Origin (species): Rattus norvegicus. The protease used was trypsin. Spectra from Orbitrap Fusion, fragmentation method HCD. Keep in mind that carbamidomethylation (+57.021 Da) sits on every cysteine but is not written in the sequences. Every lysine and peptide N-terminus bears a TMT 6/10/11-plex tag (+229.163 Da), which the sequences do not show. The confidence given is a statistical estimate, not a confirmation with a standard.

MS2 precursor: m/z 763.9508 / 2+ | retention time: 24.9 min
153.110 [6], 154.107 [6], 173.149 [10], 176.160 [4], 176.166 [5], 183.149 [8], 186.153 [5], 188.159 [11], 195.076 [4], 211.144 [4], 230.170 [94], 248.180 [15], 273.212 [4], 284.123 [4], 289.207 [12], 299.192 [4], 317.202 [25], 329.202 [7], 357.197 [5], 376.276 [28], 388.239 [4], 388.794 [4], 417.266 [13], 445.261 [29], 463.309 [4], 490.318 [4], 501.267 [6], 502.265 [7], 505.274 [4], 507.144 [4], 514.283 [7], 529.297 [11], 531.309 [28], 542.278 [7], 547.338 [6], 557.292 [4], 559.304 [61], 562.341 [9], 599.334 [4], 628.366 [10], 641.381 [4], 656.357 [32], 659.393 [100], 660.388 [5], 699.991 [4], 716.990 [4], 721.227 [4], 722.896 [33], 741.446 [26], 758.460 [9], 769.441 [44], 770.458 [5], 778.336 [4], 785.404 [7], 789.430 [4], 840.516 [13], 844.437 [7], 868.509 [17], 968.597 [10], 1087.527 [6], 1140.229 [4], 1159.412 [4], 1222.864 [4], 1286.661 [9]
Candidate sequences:
* SQNPLVPGEK [99%]
Modified residues: only the fixed ones | Elemental formula: C62[13C]8H117N15[15N]2O20 | Monoisotopic mass: 1525.8870 Da | Precursor mass error: +0.0 ppm | Matched intensity: 69% | Backbone bonds with an ion: 8 of 9 | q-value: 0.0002 | Order taken from the database: G8-E9
Fragment annotation:
ion	m/z
int. PL-CO	183.149
int. PL	211.144
cleaved tag	230.170
int. PGE	284.123
a1+	289.207
b1+	317.202
y1+	376.276
a2+	417.266
b2+	445.261
a3+	531.309
b3-NH3+	542.278
b3+	559.304
y3+	562.341
a4+	628.366
y4-H2O+	641.381
b4+	656.357
y4+	659.393
a5+	741.446
y5+	758.460
b5+	769.441
a6+	840.516
b6+	868.509
y7+	968.597